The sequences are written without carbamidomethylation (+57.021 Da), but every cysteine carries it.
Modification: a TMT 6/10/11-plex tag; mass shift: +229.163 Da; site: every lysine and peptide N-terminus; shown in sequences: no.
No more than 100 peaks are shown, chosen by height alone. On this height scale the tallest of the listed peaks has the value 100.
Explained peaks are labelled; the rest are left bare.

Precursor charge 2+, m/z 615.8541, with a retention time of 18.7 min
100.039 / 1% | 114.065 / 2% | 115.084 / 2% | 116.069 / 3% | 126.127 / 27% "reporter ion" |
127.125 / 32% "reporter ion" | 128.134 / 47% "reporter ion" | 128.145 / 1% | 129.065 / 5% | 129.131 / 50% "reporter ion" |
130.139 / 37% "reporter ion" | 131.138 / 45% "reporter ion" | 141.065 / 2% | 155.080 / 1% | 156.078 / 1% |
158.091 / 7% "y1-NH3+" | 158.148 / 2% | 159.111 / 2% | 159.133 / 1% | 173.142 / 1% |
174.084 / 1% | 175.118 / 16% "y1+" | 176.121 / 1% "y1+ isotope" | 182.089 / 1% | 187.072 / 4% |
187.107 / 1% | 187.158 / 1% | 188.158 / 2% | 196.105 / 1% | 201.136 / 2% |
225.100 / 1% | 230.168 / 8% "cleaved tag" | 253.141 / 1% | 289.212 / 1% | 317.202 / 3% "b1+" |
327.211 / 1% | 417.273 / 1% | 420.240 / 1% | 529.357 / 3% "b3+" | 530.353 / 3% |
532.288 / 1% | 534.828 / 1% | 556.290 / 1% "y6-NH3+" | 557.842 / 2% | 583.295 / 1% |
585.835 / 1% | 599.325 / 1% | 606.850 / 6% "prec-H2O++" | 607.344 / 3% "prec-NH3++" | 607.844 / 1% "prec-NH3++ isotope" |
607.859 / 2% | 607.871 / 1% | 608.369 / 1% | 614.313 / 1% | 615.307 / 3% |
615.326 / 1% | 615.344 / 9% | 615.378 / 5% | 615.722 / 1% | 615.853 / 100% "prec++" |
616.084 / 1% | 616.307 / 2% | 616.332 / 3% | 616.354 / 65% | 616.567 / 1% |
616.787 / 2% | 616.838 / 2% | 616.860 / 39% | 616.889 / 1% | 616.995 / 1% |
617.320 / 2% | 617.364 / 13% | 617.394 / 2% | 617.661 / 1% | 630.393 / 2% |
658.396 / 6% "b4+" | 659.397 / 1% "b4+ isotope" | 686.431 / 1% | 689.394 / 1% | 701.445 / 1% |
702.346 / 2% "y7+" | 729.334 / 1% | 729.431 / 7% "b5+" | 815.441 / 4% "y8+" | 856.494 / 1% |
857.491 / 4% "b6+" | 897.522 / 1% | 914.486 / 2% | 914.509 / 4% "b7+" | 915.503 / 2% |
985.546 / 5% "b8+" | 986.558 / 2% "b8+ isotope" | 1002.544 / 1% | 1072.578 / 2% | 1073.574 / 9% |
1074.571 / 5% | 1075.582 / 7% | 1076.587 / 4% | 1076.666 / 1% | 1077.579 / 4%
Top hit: SVLEAQGAAR, 0.99
Calculated monoisotopic mass: 1229.6931 Da; Matched intensity: 61%; Cleavages seen: 9 of 9; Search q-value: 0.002; Observed mass: 1229.694 Da; Specificity: one end was not made by the enzyme

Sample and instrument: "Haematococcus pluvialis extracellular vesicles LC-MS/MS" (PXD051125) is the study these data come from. Sample conditions: organism: Haematococcus pluvialis; material: extracellular vesicles from culture medium; treatment: high light (350 µmol/m2/s) and sodium acetate (45 mM) stress; extract: exosome protein extraction kit, tryptic peptides; method: TMT labelling, HPLC fractionation, LC-MS/MS. Cleavage enzyme: trypsin.